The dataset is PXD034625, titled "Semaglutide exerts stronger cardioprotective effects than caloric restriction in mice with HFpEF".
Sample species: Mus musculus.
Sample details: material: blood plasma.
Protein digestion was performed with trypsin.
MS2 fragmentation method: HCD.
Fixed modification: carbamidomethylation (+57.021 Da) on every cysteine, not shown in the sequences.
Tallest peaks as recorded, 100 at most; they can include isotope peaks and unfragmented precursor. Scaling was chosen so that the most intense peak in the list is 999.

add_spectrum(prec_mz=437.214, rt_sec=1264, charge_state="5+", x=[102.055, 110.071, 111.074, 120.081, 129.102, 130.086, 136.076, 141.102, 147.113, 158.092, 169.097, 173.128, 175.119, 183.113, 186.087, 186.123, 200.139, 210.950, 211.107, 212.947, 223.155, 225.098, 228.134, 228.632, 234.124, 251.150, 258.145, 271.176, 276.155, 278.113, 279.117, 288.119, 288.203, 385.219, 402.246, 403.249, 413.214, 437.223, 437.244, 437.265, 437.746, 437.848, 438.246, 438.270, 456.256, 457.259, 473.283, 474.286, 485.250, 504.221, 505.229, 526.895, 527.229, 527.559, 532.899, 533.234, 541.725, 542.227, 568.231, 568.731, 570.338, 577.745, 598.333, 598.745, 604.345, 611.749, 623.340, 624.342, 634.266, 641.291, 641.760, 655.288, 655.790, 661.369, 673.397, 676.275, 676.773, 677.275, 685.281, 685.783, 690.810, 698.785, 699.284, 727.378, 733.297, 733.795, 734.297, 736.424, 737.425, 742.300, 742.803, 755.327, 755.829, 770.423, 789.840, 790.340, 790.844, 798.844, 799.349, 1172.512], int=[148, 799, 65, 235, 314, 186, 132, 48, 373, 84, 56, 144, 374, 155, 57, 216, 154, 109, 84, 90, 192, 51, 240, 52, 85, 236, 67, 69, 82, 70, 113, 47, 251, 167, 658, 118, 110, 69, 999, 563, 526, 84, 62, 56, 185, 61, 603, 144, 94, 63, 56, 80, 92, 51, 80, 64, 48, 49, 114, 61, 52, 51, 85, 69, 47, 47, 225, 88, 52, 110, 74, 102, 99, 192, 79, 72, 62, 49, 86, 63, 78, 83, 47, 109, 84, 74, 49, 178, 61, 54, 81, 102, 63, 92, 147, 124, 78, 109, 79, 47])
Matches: {"LNFSHGSHEYHAESIANIR": "firm, 99%"}
Modifications: none; Elemental formula: C95H140N30O30; Theoretical neutral mass: 2181.0352 Da; Intensity explained: 43%; Backbone bonds with an ion: 10 of 18; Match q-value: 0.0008; Protein match: Pyruvate kinase PKLR (Pklr, P53657); Species: Mus musculus; Observed mass: 2181.034 Da; Residues the ladder does not order: L1-N2, F3-Y10
Peak labels:
Imm-E 102.055
Imm-H 110.071
Imm-H isotope 111.074
Imm-F 120.081
Imm-Y 136.076
y1-NH3 158.092
y1 175.119
int. AN 186.087
a2 200.139
b2-NH3 211.107
int. SH 225.098
b2 228.134
y4-NH3++ 228.632
y2-NH3 271.176
int. AES 288.119
y2 288.203
y3-NH3 385.219
y3 402.246
y3 isotope 403.249
y4-NH3 456.256
y4-NH3 isotope 457.259
y4 473.283
y4 isotope 474.286
b14+++ 532.899
b14+++ isotope 533.234
b11++ 655.288
b11++ isotope 655.790
y6 673.397
b12++ 690.810
b13++ 755.327
b13++ isotope 755.829
b14-H2O++ 789.840
b14-H2O++ isotope 790.340
b14-H2O++ 2nd isotope 790.844
b14++ 798.844
b14++ isotope 799.349
b10 1172.512